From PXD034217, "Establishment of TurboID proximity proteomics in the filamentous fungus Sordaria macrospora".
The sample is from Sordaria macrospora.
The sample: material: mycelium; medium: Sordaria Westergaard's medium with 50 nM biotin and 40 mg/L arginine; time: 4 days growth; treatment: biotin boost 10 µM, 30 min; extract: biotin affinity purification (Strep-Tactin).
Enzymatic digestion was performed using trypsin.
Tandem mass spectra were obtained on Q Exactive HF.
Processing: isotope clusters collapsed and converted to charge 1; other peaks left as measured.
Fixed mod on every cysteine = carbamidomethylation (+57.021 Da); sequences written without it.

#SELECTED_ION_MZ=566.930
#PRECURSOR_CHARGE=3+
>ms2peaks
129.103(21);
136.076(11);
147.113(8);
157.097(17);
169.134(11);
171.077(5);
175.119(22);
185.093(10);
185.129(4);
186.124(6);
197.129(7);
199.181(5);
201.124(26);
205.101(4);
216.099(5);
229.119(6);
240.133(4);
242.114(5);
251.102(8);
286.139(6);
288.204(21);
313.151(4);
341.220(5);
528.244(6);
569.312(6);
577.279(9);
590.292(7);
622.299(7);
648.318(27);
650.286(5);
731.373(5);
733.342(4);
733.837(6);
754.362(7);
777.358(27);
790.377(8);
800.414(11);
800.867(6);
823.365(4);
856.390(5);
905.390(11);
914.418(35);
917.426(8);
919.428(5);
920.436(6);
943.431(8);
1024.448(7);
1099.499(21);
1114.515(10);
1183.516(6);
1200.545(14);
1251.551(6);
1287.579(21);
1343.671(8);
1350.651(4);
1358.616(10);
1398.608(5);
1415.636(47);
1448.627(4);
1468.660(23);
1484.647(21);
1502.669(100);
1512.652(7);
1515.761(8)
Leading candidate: VPSGASTGQHEACELR
Confidence: confident
Not ruled out: -
Mods: only the fixed ones | Molecular formula: C68H111N23O26S | Theoretical neutral mass: 1697.7791 Da | From protein: Enolase (SMACR_00379, A0A8S8ZQ61) | Location: 35-50 | Organism: Sordaria macrospora | Measured neutral mass: 1697.768 Da | Specificity: one end was not made by the enzyme | Order not fixed by the main ion series: V1-P2, G8-Q9, C13-E14
Fragment annotation:
mz,ion
157.097,int. PS-CO
169.134,a2
175.119,y1
185.093,int. PS
197.129,b2
216.099,int. SGA
242.114,int. PSG
288.204,y2
313.151,int. PSGA
577.279,y4
648.318,y5
777.358,y6
914.418,y7
1099.499,y9
1183.516,y10-NH3
1200.545,y10
1287.579,y11
1358.616,y12
1398.608,y13-NH3
1415.636,y13
1484.647,y14-H2O
1502.669,y14